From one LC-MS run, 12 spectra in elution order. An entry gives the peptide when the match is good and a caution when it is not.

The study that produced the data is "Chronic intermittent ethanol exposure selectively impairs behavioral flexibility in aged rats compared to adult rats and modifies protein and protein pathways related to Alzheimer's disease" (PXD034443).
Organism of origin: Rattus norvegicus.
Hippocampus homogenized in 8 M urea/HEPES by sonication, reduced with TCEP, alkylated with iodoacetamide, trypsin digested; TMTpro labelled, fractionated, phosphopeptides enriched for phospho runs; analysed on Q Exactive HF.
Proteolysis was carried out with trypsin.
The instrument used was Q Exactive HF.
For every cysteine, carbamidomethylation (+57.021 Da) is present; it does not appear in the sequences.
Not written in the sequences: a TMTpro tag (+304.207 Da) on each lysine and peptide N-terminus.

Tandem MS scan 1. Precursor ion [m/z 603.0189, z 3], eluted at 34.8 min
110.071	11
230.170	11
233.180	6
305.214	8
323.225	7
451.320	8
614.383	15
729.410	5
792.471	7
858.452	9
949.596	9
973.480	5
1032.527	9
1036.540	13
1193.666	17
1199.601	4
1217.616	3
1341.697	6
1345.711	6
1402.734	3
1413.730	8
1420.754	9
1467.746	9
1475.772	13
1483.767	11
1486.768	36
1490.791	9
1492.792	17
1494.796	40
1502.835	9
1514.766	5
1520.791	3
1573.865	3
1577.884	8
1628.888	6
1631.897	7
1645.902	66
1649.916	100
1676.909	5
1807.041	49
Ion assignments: 1807.041 -> prec | 1193.666 -> b(5) | 614.383 -> y(2) | 858.452 -> y(4) | 949.596 -> b(3) | 451.320 -> y(1) | 305.214 -> whole tag | 729.410 -> y(3) | 973.480 -> y(5)
Top hit: PKDEDYK
Reliability: 90%
Termini: one end was not made by the enzyme
Order taken from the database: P1-K2

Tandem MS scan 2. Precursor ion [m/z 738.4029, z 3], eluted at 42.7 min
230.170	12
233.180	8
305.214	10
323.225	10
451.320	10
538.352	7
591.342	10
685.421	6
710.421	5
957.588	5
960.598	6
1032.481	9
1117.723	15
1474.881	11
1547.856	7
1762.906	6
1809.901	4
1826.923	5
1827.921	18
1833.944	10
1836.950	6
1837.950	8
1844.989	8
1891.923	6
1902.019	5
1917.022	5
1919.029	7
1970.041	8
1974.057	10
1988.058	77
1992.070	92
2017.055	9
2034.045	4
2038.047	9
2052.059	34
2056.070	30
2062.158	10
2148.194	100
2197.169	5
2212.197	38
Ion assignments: 1117.723 -> y(4) | 305.214 -> whole tag | 451.320 -> y(1) | 1032.481 -> b(7)-CH4SO | 538.352 -> y(2) | 685.421 -> y(3)
Top hit: PSSM[Oxidation]EEDKFSK
Reliability: 80%

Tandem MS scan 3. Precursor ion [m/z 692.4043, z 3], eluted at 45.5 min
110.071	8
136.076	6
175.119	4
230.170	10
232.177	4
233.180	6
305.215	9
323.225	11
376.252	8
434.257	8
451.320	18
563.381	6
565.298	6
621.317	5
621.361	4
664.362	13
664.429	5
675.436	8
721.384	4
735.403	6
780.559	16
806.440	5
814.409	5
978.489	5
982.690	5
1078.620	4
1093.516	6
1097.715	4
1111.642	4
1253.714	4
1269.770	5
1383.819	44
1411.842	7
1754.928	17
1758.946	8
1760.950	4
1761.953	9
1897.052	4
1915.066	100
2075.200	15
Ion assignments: 451.320 -> y(1) | 2075.200 -> prec | 664.362 -> b(3) | 305.215 -> whole tag | 434.257 -> b(1) | 1411.842 -> y(8) | 565.298 -> b(2) | 1093.516 -> b(8) | 735.403 -> b(4) | 978.489 -> b(7) | 982.690 -> y(3) | 1269.770 -> y(6) | 806.440 -> b(5) | 1097.715 -> y(4)
Top hit: EMVAAGDN[Deamidated]KVK
Reliability: 99%
Order taken from the database: G6-D7, K9-V10

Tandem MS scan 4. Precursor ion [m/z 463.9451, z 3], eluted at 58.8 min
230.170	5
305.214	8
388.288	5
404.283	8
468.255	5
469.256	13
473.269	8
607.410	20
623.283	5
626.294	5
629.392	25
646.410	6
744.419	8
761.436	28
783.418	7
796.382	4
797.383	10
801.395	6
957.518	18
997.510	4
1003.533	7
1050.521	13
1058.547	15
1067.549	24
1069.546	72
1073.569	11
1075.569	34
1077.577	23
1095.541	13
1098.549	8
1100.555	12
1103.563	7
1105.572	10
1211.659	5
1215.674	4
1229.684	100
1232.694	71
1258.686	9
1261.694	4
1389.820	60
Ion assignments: 1389.820 -> prec | 607.410 -> y(3) | 744.419 -> y(4) | 404.283 -> b(1) | 305.214 -> whole tag | 783.418 -> b(4) | 646.410 -> b(3)
Top hit: VLEDVGK + a sodium ion in place of a proton (+21.982 Da) (site open)
Reliability: 35%

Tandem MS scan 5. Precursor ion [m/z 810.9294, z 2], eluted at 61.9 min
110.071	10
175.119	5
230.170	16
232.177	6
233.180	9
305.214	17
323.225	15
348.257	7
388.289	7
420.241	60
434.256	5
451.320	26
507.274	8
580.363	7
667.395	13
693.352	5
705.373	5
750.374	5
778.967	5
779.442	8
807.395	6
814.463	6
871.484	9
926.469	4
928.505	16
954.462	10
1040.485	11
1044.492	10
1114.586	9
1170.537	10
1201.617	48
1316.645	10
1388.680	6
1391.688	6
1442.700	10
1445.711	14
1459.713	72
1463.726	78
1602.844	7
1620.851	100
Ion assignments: 1620.851 -> prec | 420.241 -> b(1) | 1201.617 -> y(8) | 451.320 -> y(1) | 305.214 -> whole tag | 928.505 -> y(6) | 667.395 -> y(3) | 954.462 -> b(6) | 1170.537 -> b(8) | 871.484 -> y(5) | 1114.586 -> y(7) | 507.274 -> b(2) | 580.363 -> y(2) | 814.463 -> y(4) | 807.395 -> b(5) | 693.352 -> b(3) | 750.374 -> b(4) | 926.469 -> a(6)
Top hit: N[Deamidated]SWGGFSEK
Reliability: 99%
Order taken from the database: none

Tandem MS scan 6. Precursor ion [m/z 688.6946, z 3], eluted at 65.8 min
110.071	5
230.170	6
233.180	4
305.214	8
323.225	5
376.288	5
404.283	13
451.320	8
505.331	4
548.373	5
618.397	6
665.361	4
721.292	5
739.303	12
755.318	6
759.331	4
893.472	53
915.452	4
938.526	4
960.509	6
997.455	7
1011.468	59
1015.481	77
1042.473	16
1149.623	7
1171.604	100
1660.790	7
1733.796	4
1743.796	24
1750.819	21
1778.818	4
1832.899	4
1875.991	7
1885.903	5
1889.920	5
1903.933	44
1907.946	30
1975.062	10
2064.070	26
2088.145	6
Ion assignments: 2064.070 -> prec | 404.283 -> b(1) | 451.320 -> y(1) | 305.214 -> whole tag | 1149.623 -> y(7) | 1660.790 -> y(11) | 376.288 -> a(1) | 505.331 -> b(2) | 915.452 -> b(5) | 938.526 -> y(5) | 665.361 -> b(3)
Top hit: VTCIDPNPNFEK and a sodium ion in place of a proton (+21.982 Da), position not fixed by the fragments
Reliability: 40%

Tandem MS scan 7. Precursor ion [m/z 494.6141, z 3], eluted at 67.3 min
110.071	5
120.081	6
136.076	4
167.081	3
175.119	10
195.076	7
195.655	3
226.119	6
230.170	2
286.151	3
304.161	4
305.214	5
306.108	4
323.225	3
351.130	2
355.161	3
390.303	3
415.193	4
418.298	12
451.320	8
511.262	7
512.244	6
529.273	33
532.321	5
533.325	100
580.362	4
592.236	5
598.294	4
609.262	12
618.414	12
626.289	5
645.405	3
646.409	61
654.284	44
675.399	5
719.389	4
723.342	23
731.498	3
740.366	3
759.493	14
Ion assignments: 533.325 -> b(2) | 646.409 -> b(3) | 529.273 -> y(4) | 723.342 -> y(6) | 759.493 -> b(4) | 618.414 -> a(3) | 609.262 -> y(5)-NH3 | 418.298 -> b(1) | 175.119 -> y(1) | 511.262 -> y(4)-H2O | 195.076 -> int(PN[Ammonia-loss]) | 512.244 -> y(4)-NH3 | 226.119 -> int(PQ) | 626.289 -> y(5) | 305.214 -> whole tag | 304.161 -> y(2) | 415.193 -> y(3)-NH3 | 390.303 -> a(1) | 286.151 -> y(2)-H2O | 731.498 -> a(4) | 167.081 -> int(PN[Ammonia-loss]-CO) | 355.161 -> int(PQE)
Top hit: IDIIPN[Ammonia-loss]PQER
Reliability: 75%

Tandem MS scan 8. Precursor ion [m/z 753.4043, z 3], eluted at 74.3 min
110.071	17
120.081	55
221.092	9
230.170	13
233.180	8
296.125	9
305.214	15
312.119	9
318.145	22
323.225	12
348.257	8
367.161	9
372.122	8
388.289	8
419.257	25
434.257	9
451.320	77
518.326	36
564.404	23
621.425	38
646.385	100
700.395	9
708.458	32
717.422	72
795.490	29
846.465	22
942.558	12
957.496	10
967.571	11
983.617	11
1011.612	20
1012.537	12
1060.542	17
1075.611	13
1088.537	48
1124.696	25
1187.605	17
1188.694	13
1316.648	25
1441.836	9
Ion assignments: 646.385 -> b(3) | 451.320 -> y(1) | 717.422 -> b(4) | 120.081 -> immonium F | 1088.537 -> b(7) | 621.425 -> y(3) | 518.326 -> b(2) | 708.458 -> y(4) | 795.490 -> y(5) | 419.257 -> b(1) | 1316.648 -> b(9) | 564.404 -> y(2) | 846.465 -> b(5) | 1187.605 -> b(8) | 1060.542 -> a(7) | 305.214 -> whole tag | 942.558 -> y(6) | 957.496 -> b(6) | 700.395 -> b(4)-NH3 | 312.119 -> int(AEE[Dehydrated]) | 372.122 -> int(EE[Dehydrated]M)
Top hit: NVQAEE[Dehydrated]MVEFSSGLK
Reliability: 90%
Order taken from the database: none

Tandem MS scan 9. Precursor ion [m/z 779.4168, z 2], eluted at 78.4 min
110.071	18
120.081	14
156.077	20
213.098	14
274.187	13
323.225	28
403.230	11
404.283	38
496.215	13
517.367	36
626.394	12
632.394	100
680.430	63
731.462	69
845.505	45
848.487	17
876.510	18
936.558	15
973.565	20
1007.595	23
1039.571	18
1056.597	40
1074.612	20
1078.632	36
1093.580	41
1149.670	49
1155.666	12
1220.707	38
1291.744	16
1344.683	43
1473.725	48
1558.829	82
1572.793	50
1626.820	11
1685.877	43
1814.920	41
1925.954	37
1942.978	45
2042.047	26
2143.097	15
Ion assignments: 156.077 -> y(1) | 110.071 -> immonium H | 848.487 -> b(5) | 213.098 -> y(2) | 496.215 -> y(5)
Top hit: ILEMGITGPEGH
Reliability: 70%

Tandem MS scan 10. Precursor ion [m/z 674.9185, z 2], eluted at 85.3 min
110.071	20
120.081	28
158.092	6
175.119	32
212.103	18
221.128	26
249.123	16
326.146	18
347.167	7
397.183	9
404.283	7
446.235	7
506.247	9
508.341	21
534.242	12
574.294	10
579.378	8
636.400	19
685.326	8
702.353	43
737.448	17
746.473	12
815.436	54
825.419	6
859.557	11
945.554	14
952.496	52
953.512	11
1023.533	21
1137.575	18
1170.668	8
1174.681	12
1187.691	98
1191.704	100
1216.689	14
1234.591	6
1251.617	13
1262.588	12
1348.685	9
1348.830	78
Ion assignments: 1348.830 -> prec | 175.119 -> y(1) | 945.554 -> y(9) | 746.473 -> b(5) | 859.557 -> b(6) | 404.283 -> b(1) | 158.092 -> y(1)-NH3
Top hit: VATLGLLMAR
Reliability: 80%

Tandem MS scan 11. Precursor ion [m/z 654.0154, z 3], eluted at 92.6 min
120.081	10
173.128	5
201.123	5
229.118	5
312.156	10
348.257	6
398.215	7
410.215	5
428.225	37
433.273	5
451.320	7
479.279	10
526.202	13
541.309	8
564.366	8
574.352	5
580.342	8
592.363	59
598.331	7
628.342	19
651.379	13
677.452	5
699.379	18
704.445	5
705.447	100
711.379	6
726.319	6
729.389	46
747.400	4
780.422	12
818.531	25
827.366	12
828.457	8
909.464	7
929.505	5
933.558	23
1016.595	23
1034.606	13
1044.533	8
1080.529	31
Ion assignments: 705.447 -> b(4) | 592.363 -> b(3) | 729.389 -> y(7)-H3PO4 | 428.225 -> y(4)-H3PO4 | 818.531 -> b(5) | 933.558 -> b(6) | 1016.595 -> b(7)-H2O | 628.342 -> y(6)-H3PO4 | 526.202 -> y(4) | 1034.606 -> b(7) | 827.366 -> y(7) | 479.279 -> b(2) | 828.457 -> y(8)-H3PO4 | 564.366 -> a(3) | 541.309 -> y(5)-H3PO4 | 1044.533 -> y(10)-H3PO4 | 726.319 -> y(6) | 173.128 -> int(SL-CO) | 229.118 -> int(LD) | 677.452 -> a(4) | 929.505 -> y(9)-H3PO4 | 574.352 -> b(3)-H2O | 201.123 -> int(SL)
Top hit: SSLLLDTVTSIPSS[Phospho]R
Reliability: 55%
Other possibilities: SSLLLDTVTSIPS[Phospho]SR (confidence 45%)
The doubt is over which residue is modified.

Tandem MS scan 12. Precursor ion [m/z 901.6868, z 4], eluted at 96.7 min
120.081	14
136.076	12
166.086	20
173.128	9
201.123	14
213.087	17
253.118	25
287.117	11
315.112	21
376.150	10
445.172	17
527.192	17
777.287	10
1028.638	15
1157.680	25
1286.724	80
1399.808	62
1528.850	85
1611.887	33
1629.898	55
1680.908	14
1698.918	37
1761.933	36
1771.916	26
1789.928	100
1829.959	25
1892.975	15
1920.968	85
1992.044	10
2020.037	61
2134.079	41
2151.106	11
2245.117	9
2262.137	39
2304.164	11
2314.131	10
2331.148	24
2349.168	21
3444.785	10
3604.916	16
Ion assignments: 1789.928 -> b(10) | 1920.968 -> b(11) | 1528.850 -> b(8) | 1286.724 -> b(6) | 1399.808 -> b(7) | 2020.037 -> b(12) | 1629.898 -> b(9) | 2134.079 -> b(13) | 2262.137 -> b(14) | 1761.933 -> a(10) | 1611.887 -> b(9)-H2O | 1771.916 -> b(10)-H2O | 1157.680 -> b(5) | 253.118 -> y(2) | 2331.148 -> b(15)-H2O | 315.112 -> int(PGC) | 2349.168 -> b(15) | 166.086 -> y(1) | 213.087 -> int(PD) | 527.192 -> int(PGCPD) | 1892.975 -> a(11) | 1028.638 -> b(4) | 120.081 -> immonium F | 201.123 -> int(SI) | 136.076 -> immonium Y | 376.150 -> int(PDY) | 1992.044 -> a(12) | 2245.117 -> b(14)-NH3 | 173.128 -> int(SI-CO)
Top hit: GFSKEELETCMVNQSPGCPDYSILSF
Reliability: 99%
Termini: one end was not made by the enzyme
Order taken from the database: G1-K4, P16-L24